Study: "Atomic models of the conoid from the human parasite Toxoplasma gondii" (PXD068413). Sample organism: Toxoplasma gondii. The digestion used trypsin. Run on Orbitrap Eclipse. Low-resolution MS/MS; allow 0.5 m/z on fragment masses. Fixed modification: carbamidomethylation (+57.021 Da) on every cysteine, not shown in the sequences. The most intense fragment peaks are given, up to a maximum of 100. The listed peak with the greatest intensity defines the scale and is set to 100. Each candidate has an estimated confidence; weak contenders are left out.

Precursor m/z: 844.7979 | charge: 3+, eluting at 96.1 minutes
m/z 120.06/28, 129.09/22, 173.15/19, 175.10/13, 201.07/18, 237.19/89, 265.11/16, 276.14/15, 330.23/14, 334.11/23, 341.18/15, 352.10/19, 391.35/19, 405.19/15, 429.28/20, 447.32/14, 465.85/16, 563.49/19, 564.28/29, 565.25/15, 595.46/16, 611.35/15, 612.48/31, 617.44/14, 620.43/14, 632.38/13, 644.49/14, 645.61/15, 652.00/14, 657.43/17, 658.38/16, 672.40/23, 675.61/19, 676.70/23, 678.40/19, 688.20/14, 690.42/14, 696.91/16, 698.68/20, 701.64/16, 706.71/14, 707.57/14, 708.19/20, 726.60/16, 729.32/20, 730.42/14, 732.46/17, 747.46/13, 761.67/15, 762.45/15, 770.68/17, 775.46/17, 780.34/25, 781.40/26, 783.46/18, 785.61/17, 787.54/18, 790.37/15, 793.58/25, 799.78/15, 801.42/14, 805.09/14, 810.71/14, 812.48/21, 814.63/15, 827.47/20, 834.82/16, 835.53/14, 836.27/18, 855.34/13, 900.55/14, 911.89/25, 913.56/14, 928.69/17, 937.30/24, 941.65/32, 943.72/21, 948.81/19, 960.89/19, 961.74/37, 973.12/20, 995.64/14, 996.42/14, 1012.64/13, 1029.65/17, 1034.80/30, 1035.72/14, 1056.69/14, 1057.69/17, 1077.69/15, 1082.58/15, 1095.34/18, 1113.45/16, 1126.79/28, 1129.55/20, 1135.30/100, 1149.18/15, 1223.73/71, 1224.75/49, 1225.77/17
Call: TYSLFVNSVGLKPPPFLPAVEEK, probability 0.99
Formula: C121H186N26O33
Mass error: +1.7 ppm
Intensity explained: 26%
Backbone bonds with an ion: 12 of 22
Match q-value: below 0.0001
Protein match: WD domain, G-beta repeat-containing protein (TGME49_218420, S8G8T4)
Taxon: Toxoplasma gondii
Neutral mass: 2531.372 Da
Stretches of unproven order: T1-Y2, S3-L4, F5-V6, N7-V9, G10-L11, P15-F16, P18-V20, E22-K23
Assignments:
120.06  imm. F
237.19  a2
265.11  b2
276.14  y2
405.19  y3
447.32  b4-18
612.48  b5 or y11(2+)
672.40  y6
676.70  y12(2+)
761.67  y14(2+)
785.61  y7
911.89  y17(2+)
1029.65  y9
1034.80  y19(2+)
1126.79  y10
1129.55  b21(2+)
1223.73  y11
1224.75  y11 M+1